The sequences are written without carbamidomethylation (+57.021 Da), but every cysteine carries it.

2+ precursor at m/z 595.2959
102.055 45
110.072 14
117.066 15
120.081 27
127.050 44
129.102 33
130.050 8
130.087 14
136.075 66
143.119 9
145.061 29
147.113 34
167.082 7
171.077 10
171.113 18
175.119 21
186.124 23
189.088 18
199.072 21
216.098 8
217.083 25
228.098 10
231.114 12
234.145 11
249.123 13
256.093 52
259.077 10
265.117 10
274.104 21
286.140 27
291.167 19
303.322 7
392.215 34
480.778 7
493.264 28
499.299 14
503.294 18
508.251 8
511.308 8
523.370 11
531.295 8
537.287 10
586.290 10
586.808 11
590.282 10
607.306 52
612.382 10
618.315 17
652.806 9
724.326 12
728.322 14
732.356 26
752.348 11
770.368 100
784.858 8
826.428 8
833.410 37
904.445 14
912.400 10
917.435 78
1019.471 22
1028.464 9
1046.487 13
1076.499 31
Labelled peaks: 143.119: a2, 171.113: b2, 175.119: y1, 286.140: b3, 503.294: y4, 586.290: parent-H2O(2+), 618.315: y5, 732.356: y6, 833.410: y7, 904.445: y8, 1019.471: y9, 1076.499: y10
Suggested sequence: LGDATNDSLQR
How sure: 99%
Alternative assignments: none
Elemental formula: C47H80N16O20
Calculated mass: 1188.5735 Da
Error: +3.2 ppm
Explained intensity: 19%
Cleavages seen: 8 of 10
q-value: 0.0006
Source protein: Threonine--tRNA ligase, cytoplasmic (THS1, A0A1D8PMV9)
Location: 265-275
Protein's organism: Candida albicans

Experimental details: Digest: trypsin. The technique used to fragment the peptides was HCD.